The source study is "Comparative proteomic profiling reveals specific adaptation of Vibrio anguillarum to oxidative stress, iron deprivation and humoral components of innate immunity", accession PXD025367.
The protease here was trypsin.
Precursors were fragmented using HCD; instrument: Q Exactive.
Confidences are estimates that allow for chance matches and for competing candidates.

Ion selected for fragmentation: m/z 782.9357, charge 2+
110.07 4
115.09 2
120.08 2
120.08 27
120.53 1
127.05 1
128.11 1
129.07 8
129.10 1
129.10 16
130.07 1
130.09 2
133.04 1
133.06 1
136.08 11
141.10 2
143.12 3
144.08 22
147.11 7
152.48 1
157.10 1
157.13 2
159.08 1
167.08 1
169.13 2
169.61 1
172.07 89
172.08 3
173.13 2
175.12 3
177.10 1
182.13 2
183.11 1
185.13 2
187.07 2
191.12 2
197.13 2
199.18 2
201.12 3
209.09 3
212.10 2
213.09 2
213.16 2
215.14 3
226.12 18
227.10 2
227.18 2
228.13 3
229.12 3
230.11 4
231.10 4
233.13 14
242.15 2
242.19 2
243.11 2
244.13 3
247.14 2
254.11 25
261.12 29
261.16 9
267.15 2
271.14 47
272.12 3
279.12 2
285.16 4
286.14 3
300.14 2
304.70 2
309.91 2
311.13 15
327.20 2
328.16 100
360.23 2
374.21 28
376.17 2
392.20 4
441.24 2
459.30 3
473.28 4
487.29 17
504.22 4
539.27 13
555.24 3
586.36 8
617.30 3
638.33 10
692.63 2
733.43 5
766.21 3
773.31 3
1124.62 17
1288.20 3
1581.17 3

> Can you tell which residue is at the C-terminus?
Lysine, i.e. K.

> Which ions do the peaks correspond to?
147.11 → y1+
261.16 → y2+
392.20 → y3+
539.27 → y4+
638.33 → y5+
1124.62 → y9+
172.07 → b1+
271.14 → b2+
328.16 → b3+
441.24 → b4+
129.10 → y1-H2O+
130.09 → y1-NH3+
244.13 → y2-NH3+
254.11 → b2-NH3+
311.13 → b3-NH3+
144.08 → a1+
157.10 → internal-VG
199.18 → internal-II-CO
213.16 → internal-IV
227.18 → internal-II
233.13 → internal-PY-CO
247.14 → internal-VF
261.12 → internal-PY
279.12 → internal-FM
360.23 → internal-IVF
374.21 → internal-IPY
487.29 → internal-IPYI
586.36 → internal-PYIIV
733.43 → internal-PYIIVF
120.08 → F immonium
136.08 → Y immonium

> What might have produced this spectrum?
[Carbamyl]-QVGIPYIIVFMNK (probable, 90%)

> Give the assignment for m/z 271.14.
Peak at m/z 271.14, assigned b2+: the first 2 residues (QV), charge 1+.

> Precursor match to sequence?
By calculation the m/z is 782.9314, which means an error of +5.4 ppm.